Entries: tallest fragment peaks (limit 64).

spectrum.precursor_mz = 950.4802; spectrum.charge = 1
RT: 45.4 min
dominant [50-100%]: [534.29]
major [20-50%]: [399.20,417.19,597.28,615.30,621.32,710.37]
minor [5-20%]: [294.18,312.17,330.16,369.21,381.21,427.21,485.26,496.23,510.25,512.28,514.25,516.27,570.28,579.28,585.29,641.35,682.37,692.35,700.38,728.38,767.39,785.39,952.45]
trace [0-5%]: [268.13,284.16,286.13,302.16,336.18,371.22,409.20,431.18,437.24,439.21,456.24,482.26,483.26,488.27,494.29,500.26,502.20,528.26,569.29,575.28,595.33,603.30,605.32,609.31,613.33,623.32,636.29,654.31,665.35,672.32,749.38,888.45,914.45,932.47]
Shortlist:
1. DTISPTLGF, 99%
Modified residues: none
Elemental formula: C43H67N9O15
Intensity explained: 61%
Backbone bonds with an ion: 6 of 8
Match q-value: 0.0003
Protein match: ADP-ribosylation factor-like protein 2 (ARL2, P36404)
Stretches of unproven order: D1-I3
Explained peaks: a3+ at 302.16, b3+ at 330.16, y3+ at 336.18, int(PTLG) at 369.21, b4+ at 417.19, y4+ at 437.24, b5-H2O+ at 496.23, b5+ at 514.25, y5-H2O+ at 516.27, y5+ at 534.29, b6-H2O+ at 597.28, y6-H2O+ at 603.30, b6+ at 615.30, y6+ at 621.32, a7+ at 700.38, b7-H2O+ at 710.37, b7+ at 728.38, b8-H2O+ at 767.39, b8+ at 785.39, prec-H2O+ at 932.47

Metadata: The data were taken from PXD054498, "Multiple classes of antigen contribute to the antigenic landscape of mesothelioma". Species sampled: Homo sapiens. The sample: material: pleural effusion cells; clinical group: epithelioid malignant pleural mesothelioma; extract: HLA class I peptides (W6/32 immunoprecipitation). No protease was added before measurement. Data acquired on Bruker Daltonics timsTOF series.